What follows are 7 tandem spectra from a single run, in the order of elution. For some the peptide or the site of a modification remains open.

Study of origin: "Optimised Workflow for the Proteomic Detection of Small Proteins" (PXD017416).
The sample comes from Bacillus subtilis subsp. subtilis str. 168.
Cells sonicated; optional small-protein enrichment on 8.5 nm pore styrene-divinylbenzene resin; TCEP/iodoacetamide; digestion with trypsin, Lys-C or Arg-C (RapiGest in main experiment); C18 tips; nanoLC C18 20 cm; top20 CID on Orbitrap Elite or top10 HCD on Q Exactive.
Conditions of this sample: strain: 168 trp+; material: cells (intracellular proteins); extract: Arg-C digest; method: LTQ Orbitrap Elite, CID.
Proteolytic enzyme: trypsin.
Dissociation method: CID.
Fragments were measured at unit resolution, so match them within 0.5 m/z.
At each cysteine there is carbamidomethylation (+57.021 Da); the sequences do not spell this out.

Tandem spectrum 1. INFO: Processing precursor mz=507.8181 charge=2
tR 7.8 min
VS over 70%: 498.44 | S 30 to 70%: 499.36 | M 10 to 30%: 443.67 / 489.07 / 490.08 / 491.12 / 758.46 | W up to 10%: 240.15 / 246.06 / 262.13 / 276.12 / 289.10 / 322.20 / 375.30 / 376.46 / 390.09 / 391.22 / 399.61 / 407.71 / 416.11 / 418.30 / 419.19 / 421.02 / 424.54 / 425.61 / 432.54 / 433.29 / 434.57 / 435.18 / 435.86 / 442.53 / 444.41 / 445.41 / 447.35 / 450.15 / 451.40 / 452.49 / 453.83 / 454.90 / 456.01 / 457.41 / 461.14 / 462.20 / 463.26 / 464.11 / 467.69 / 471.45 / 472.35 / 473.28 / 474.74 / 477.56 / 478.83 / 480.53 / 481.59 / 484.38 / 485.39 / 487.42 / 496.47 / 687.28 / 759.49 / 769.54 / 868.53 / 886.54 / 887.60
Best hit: KKAAEQLVK (75%)
Labelled peaks: 443.67 (y8++); 487.42 (y4); 498.44 (prec-H2O++); 687.28 (y6); 758.46 (y7); 759.49 (y7 isotope); 769.54 (b7); 886.54 (y8); 887.60 (y8 isotope)

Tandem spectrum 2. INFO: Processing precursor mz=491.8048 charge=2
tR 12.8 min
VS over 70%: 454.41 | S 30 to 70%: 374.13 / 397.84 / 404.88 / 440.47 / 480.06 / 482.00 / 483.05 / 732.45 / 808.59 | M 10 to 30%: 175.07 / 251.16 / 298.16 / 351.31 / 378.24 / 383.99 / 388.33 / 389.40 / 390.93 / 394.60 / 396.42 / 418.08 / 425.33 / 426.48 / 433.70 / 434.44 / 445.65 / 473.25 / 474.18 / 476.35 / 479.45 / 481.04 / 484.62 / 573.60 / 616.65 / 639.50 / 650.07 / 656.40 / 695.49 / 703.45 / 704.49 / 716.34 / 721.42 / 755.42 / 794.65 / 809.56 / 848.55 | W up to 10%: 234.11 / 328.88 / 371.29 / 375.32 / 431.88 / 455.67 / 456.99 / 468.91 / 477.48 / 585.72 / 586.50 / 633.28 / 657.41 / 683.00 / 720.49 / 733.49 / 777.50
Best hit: no confident match

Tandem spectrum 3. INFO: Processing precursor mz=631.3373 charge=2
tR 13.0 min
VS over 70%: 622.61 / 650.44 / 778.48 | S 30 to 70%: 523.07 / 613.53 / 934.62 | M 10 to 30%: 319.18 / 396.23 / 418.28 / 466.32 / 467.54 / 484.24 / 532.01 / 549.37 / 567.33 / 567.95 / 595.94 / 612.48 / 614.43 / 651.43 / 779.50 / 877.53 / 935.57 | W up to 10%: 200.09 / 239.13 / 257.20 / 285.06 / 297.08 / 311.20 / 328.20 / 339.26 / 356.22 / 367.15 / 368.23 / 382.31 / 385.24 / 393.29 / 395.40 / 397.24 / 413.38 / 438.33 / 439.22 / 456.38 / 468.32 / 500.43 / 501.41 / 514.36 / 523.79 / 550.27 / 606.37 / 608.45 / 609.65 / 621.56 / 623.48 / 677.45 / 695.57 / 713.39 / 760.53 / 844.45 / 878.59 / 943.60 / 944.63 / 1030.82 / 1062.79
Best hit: AGAQGVKTMVSGR (99%)
Intensity explained: 75%
Labelled peaks: 200.09 (b3); 311.20 (b4-NH3); 319.18 (y3); 328.20 (b4); 367.15 (b5-H2O); 368.23 (b5-NH3); 385.24 (b5); 418.28 (y4); 466.32 (b6-H2O); 484.24 (b6); 523.07 (y10-H2O++); 532.01 (y10++); 549.37 (y5); 550.27 (y5 isotope); 567.33 (y11++); 595.94 (y12++); 612.48 (b7); 622.61 (prec-H2O++); 650.44 (y6); 651.43 (y6 isotope); 695.57 (b8-H2O); 713.39 (b8); 760.53 (y7-H2O); 778.48 (y7); 779.50 (y7 isotope); 844.45 (b9); 877.53 (y8); 878.59 (y8 isotope); 934.62 (y9); 935.57 (y9 isotope); 943.60 (b10); 944.63 (b10 isotope)

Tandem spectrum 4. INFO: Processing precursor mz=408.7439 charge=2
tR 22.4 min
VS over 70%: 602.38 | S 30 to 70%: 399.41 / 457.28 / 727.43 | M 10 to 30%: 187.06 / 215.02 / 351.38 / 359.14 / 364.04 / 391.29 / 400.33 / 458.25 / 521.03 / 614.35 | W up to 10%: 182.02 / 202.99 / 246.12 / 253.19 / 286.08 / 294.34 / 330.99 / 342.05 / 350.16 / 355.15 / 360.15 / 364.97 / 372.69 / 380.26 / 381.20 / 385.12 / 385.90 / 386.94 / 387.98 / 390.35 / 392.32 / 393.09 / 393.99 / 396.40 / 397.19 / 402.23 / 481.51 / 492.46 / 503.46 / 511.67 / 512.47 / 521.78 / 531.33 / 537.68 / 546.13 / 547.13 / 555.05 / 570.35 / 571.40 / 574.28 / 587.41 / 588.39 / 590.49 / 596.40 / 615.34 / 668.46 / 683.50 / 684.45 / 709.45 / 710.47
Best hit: unidentified

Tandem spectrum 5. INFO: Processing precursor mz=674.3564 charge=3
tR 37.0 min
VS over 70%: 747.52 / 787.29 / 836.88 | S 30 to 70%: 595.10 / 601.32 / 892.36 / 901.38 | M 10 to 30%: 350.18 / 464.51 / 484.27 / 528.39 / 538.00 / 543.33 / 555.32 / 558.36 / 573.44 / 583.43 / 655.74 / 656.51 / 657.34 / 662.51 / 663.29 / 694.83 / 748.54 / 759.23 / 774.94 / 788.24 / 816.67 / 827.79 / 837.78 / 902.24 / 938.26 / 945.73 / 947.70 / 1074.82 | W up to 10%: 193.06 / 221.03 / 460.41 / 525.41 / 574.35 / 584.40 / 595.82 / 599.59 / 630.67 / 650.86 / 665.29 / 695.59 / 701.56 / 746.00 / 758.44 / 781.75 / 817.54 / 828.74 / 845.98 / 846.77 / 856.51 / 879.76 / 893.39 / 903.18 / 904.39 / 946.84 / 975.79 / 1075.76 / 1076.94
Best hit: unknown

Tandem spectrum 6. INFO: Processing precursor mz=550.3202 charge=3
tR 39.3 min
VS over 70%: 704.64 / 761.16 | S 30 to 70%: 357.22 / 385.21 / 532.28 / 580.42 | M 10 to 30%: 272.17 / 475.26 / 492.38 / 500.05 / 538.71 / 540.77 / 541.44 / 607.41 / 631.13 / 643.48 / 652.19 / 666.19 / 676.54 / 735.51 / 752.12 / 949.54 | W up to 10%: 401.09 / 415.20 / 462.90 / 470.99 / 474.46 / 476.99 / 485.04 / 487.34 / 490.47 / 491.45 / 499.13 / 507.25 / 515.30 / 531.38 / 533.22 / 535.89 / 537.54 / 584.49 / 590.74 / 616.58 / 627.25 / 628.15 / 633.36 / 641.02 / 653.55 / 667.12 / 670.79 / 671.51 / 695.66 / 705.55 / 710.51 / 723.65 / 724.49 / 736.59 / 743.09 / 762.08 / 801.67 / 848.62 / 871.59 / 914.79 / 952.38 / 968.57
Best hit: KLFTPITIKDMTLK (90%)
Intensity explained: 45%
Labelled peaks: 475.26 (y8++ or y4-NH3); 490.47 (b4); 492.38 (y4); 532.28 (y9++); 580.42 (y10++); 607.41 (y5); 631.13 (y11++); 704.64 (y12++); 735.51 (y6); 743.09 (b13-H2O++); 752.12 (b13++ or y13-H2O++); 761.16 (y13++); 801.67 (b7); 848.62 (y7); 914.79 (b8); 949.54 (y8)

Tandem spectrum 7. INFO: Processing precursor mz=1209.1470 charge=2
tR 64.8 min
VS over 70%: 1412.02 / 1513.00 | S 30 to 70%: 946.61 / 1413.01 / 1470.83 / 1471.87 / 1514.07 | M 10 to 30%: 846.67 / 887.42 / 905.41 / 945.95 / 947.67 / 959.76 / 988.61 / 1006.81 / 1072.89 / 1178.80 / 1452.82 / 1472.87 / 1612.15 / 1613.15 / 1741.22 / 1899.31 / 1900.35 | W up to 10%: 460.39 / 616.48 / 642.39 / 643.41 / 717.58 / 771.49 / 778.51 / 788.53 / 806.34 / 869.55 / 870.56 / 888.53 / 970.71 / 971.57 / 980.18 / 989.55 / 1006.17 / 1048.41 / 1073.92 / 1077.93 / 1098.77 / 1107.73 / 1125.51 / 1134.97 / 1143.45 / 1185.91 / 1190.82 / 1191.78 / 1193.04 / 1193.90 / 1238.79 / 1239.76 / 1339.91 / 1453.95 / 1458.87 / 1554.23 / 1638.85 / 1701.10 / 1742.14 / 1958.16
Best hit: none found